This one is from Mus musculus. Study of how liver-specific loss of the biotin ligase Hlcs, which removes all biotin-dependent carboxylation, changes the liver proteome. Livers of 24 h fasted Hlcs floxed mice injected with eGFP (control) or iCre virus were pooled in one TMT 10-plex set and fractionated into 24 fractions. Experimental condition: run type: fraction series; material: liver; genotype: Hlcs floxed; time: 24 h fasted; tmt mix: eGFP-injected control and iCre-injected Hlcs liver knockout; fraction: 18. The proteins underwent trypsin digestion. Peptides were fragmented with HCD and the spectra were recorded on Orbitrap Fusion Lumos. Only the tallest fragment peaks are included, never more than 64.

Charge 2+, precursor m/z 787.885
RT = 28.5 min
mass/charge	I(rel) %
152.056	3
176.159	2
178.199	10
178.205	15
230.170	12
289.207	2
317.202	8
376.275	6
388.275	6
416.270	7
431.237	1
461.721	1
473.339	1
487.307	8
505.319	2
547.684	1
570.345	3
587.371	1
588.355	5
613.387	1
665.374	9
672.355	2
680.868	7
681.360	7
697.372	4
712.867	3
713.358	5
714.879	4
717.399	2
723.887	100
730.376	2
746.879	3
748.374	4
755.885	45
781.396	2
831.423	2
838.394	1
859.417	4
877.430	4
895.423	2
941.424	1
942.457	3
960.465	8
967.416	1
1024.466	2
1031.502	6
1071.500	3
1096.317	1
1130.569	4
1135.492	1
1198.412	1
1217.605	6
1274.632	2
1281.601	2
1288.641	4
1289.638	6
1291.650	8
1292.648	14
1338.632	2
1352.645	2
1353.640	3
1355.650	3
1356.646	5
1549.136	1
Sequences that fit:
* [+229.1629]-SVAM[+15.9949]C[+57.0215]EM[+15.9949]EK[+229.1629] [0.90]
Mods: a TMT 6/10/11-plex tag on the N-terminus, oxidation on M4, carbamidomethylation on C5, oxidation on M7 and a TMT 6/10/11-plex tag on K9; Elemental formula: C58[13C]8H113N13[15N]2O22S3; Matched intensity: 31%; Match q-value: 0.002; Source protein: Rho-associated protein kinase 1 (Rock1, P70335); Protein positions: 710-718; Species: Mus musculus; Neutral mass: 1573.755 Da
Peaks accounted for: 230.170 whole tag | 289.207 a1 | 317.202 b1 | 376.275 y1 | 388.275 a2 | 416.270 b2 | 487.307 b3 | 505.319 y2 | 570.345 b4-CH4SO | 588.355 y3-CH4SO | 717.399 y4-CH4SO | 730.376 b5-CH4SO | 755.885 prec-CH4SO^2 | 781.396 y4 | 859.417 b6-CH4SO | 877.430 y5-CH4SO | 941.424 y5 | 1024.466 y6-CH4SO | 1135.492 b8-CH4SO